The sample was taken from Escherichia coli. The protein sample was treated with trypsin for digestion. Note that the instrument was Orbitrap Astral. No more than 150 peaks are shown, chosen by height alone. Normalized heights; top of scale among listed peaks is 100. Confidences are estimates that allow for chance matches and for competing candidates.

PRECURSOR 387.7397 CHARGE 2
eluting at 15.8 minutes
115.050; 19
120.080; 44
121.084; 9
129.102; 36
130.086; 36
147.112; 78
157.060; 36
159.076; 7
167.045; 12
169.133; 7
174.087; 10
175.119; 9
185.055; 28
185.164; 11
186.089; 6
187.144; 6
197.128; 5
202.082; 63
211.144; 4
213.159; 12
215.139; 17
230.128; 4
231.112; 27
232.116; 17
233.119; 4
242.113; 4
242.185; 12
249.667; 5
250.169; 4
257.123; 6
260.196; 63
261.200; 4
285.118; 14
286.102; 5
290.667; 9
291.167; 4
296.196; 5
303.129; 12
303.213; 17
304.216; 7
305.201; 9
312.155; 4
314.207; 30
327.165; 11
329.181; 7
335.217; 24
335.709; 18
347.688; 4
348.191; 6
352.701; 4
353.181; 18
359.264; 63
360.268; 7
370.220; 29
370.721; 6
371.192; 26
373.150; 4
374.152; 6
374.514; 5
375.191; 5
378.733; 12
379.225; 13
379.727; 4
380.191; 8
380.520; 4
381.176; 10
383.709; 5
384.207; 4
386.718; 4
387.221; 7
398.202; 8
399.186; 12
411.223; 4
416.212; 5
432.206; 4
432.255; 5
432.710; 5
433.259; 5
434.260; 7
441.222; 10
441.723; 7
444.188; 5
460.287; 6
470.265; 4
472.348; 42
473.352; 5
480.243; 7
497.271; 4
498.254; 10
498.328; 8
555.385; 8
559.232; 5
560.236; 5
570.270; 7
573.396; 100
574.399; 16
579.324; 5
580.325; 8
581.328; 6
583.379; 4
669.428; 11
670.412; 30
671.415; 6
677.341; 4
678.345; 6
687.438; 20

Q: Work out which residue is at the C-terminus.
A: K, lysine.

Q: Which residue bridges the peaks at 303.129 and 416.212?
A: The gap comes to 113.083. The residue that fits is leucine or isoleucine (L/I), residue mass 113.084.

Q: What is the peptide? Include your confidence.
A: SNTIVLK - firm, 99%

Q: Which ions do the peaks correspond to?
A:
m/z 573.40: y5
m/z 147.11: y1
m/z 260.20: y2
m/z 202.08: b2
m/z 359.26: y3
m/z 472.35: y4
m/z 130.09: y1-NH3
m/z 129.10: y1-H2O
m/z 314.21: internal-TIV
m/z 670.41: y6-NH3
m/z 185.06: b2-NH3
m/z 335.22: y6-H2O^2+
m/z 687.44: y6
m/z 335.71: y6-NH3^2+
m/z 215.14: internal-TI
m/z 574.40: y5 M+1
m/z 285.12: b3-H2O
m/z 379.23: parent-NH3^2+
m/z 399.19: b4-NH3
m/z 303.13: b3
m/z 242.19: y2-H2O
m/z 378.73: parent-H2O^2+
m/z 213.16: internal-IV
m/z 185.16: internal-IV-CO
m/z 669.43: y6-H2O
m/z 498.25: b5-NH3
m/z 174.09: a2
m/z 555.39: y5-H2O
m/z 398.20: b4-H2O
m/z 360.27: y3 M+1
m/z 329.18: internal-NTI
m/z 187.14: internal-TI-CO
m/z 671.42: y6-NH3 M+1
m/z 296.20: internal-TIV-H2O
m/z 197.13: internal-TI-H2O
m/z 416.21: b4
m/z 286.10: b3-NH3
m/z 473.35: y4 M+1
m/z 379.73: parent-NH3^2+ M+1
m/z 497.27: b5-H2O
m/z 261.20: y2 M+1

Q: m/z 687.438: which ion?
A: The peak at m/z 687.438 is the ion y6, which here means the last 6 residues (NTIVLK), charge 1+.